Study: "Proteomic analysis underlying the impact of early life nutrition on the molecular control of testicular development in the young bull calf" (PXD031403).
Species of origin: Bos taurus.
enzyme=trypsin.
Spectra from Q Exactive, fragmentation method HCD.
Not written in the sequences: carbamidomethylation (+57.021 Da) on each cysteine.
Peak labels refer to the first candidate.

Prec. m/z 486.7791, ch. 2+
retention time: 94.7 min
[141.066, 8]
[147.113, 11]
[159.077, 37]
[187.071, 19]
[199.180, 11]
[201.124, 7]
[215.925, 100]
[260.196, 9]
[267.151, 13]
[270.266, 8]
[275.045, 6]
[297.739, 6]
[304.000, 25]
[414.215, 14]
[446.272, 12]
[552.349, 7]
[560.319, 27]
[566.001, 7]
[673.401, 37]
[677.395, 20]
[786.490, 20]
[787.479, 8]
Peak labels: [(159.077, "a2"), (673.401, "y5"), (560.319, "y4"), (786.490, "y6"), (187.071, "b2"), (414.215, "internal-LNW"), (446.272, "y3"), (147.113, "y1"), (260.196, "y2")]
Possible peptides:
1. DALLNWLK, firm, 99%
Share of listed intensity explained: 45%; Backbone bonds with an ion: 6 of 7; Precursor neutral mass: 971.544 Da; Residues whose order the peaks leave open: D1-A2